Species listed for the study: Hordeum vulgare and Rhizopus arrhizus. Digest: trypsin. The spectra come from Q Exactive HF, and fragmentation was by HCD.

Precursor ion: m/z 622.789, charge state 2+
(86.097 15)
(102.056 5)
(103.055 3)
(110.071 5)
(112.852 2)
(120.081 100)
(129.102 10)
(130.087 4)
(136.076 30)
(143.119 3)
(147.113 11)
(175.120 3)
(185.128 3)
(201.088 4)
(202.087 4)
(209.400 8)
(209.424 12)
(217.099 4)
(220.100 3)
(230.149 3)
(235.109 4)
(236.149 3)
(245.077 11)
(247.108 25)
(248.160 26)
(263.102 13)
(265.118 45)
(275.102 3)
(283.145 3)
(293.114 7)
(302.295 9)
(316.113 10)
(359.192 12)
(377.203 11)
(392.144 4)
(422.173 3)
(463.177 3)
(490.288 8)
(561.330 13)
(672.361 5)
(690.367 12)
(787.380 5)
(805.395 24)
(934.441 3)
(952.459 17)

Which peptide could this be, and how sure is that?
EYFDEALETK
Assignment confidence: 0.99

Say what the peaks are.
immonium L/I = 86.097 | a1 = 102.056 | immonium F = 120.081 | y1-H2O = 129.102 | y1-NH3 = 130.087 | immonium Y = 136.076 | y1 = 147.113 | int(AL) = 185.128 | int(EA) = 201.088 | y2-H2O = 230.149 | int(FD-CO) = 235.109 | int(DE) = 245.077 | y2 = 248.160 | int(FD) = 263.102 | a2 = 265.118 | b2-H2O = 275.102 | b2 = 293.114 | int(DEA) = 316.113 | y3-H2O = 359.192 | y3 = 377.203 | int(FDE) = 392.144 | b3-H2O = 422.173 | y4 = 490.288 | y5 = 561.330 | y6-H2O = 672.361 | y6 = 690.367 | y7-H2O = 787.380 | y7 = 805.395 | y8 = 952.459